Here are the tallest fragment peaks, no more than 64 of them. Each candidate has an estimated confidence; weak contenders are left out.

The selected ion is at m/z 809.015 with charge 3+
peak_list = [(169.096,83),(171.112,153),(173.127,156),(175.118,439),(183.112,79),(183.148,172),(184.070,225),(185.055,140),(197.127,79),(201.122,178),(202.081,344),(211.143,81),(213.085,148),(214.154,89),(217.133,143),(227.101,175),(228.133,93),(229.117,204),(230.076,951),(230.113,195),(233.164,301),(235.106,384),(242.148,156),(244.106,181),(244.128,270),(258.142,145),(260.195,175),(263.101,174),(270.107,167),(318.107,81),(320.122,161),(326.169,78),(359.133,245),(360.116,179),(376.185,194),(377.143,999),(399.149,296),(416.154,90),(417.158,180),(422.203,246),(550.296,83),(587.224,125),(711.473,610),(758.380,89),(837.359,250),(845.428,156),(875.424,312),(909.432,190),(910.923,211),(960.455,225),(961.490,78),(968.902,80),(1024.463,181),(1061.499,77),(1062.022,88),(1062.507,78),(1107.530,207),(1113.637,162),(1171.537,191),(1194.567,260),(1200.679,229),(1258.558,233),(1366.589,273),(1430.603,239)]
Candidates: {"NDFIDFGWD[Carbamidomethyl]SFDEETKM[Oxidation]QK": "probable"}
Explained intensity: 43%
Neutral mass: 2424.023 Da
Residues the ladder does not order: N1-D2, I4-F6, G7-W8, E13-T15, M17-K19
Identified fragments:
m/z 202.081: a2
m/z 230.076: b2
m/z 258.142: y2-NH3
m/z 320.122: internal-DFG
m/z 359.133: b3-H2O
m/z 360.116: b3-NH3
m/z 376.185: internal-DFI
m/z 377.143: b3
m/z 416.154: internal-GWD[Carbamidomethyl]
m/z 422.203: y3
m/z 550.296: y4
m/z 837.359: y13^2
m/z 845.428: y7-CH4SO
m/z 909.432: y7
m/z 960.455: y8-CH4SO
m/z 1024.463: y8
m/z 1107.530: y9-CH4SO
m/z 1171.537: y9
m/z 1194.567: y10-CH4SO
m/z 1258.558: y10
m/z 1430.603: y11

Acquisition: Organism of origin: Phaeodactylum tricornutum. The study follows the in vivo localisation of fluorescently tagged iron starvation induced proteins in the diatom Phaeodactylum tricornutum under different iron sources and iron status. A global proteomic analysis compared iron-deficient cells with iron-deficient cells exposed to the siderophore-analogue gallium-desferrichrome (Ga(III)-DFCH) to identify cellular responses to siderophores. Experimental condition: material: cells. Cleavage enzyme: trypsin. Instrument of acquisition: Q Exactive Plus.